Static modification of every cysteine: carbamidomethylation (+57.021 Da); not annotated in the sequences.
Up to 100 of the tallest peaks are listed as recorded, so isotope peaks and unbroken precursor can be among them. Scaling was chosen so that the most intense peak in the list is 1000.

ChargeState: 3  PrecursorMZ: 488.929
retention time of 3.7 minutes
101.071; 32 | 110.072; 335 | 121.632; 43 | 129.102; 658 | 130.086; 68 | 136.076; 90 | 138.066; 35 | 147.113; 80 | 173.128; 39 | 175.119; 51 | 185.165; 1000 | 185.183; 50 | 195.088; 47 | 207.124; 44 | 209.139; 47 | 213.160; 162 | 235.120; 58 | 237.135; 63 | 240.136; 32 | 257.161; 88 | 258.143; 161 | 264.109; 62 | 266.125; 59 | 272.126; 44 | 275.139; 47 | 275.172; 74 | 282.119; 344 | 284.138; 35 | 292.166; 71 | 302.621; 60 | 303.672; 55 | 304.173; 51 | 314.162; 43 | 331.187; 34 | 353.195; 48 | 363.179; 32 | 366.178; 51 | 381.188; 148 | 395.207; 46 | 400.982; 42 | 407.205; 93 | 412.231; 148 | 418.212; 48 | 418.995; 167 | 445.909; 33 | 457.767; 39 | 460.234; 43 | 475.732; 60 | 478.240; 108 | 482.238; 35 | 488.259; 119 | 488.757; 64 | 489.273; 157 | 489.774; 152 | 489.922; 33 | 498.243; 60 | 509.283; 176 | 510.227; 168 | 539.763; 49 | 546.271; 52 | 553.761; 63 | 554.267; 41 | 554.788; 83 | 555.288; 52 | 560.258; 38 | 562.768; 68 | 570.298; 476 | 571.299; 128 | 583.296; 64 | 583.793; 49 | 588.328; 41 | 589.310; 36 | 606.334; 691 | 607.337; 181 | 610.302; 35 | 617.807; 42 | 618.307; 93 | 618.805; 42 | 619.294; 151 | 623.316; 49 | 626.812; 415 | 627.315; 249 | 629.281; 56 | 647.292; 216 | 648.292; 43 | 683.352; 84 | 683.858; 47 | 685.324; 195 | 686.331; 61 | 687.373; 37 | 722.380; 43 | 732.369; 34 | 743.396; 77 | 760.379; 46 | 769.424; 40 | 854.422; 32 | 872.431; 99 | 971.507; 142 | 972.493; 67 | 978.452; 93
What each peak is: 147.113 (y1 +K) | 275.172 (y2 +Q) | 412.231 (y3 +H) | 509.283 (y4 +P) | 606.334 (y5 +P) | 303.672 (y5²⁺) | 743.396 (y6 +H) | 872.431 (y7 +E) | 971.507 (y8 +V) | 554.788 (y9²⁺ +H) | 583.296 (y10²⁺ +G) | 626.812 (y11²⁺ +S) | 418.212 (y11³⁺) | 683.352 (y12²⁺ +I) | 213.160 (b2 +VI) | 722.380 (b7) | 129.102 (y1-H2O) | 130.086 (y1-NH3) | 257.161 (y2-H2O) | 258.143 (y2-NH3) | 395.207 (y3-NH3) | 589.310 (y5-NH3) | 854.422 (y7-H2O) | 546.271 (y9-NH3²⁺) | 617.807 (y11-H2O²⁺) | 618.307 (y11-NH3²⁺) | 185.165 (a2) | 195.088 (internal GH) | 207.124 (internal HP-CO) | 209.139 (internal HV-CO) | 235.120 (internal HP) | 237.135 (internal HV) | 264.109 (internal SGH-H2O) | 266.125 (internal HQ) | 282.119 (internal SGH) | 363.179 (internal PHQ) | 366.178 (internal HVE) | 381.188 (internal SGHV) | 460.234 (internal PPHQ) | 101.071 (immonium Q) | 110.072 (immonium H) | 555.288 (y9²⁺ iso1) | 583.793 (y10²⁺ iso1) | 607.337 (y5 iso1) | 618.805 (y11-NH3²⁺ iso1) | 627.315 (y11²⁺ iso1) | 683.858 (y12²⁺ iso1)
Top candidate: VISGHVEHPPHQK (prob. 99%)
Modified residues: none
Explained intensity: 62%
Backbone bonds with an ion: 12 of 12
Observed mass: 1463.765 Da

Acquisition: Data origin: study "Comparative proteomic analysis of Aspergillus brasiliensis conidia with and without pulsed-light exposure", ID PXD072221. Sample organism: Aspergillus brasiliensis CBS 101740. The proteins were cleaved with trypsin. The peptides were measured on Q Exactive HF.